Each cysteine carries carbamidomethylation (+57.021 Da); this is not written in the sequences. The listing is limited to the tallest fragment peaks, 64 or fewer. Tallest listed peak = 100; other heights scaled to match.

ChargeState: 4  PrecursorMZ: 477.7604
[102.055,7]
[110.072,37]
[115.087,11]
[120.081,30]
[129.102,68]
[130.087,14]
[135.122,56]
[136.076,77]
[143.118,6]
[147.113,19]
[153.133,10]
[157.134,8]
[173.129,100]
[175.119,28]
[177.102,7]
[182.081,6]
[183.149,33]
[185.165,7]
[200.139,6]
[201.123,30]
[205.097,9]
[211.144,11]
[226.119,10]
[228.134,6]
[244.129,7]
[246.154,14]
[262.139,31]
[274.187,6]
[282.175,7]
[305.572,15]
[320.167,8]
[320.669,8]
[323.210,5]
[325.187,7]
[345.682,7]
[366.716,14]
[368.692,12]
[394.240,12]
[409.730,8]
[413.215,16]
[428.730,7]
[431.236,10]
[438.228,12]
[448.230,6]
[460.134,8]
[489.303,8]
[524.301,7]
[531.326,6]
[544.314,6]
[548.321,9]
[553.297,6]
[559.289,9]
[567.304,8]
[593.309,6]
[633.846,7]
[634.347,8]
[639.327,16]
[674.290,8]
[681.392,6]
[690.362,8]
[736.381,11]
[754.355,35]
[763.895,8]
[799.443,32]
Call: KPLNIDHLSDDKLR[Deamidated]DK [very weak, 35%]; alternatively something unlisted [moderate, 65%]
Interpreted peaks:
mz,ion
110.072,imm H
129.102,y1-H2O
130.087,y1-NH3
147.113,y1
244.129,y2-H2O
262.139,y2
409.730,b7²⁺
448.230,y11³⁺
567.304,b10²⁺
681.392,b6

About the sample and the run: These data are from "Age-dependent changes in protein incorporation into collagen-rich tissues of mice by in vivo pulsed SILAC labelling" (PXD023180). The sample was prepared from Mus musculus. Digest: trypsin. Fragmentation: HCD.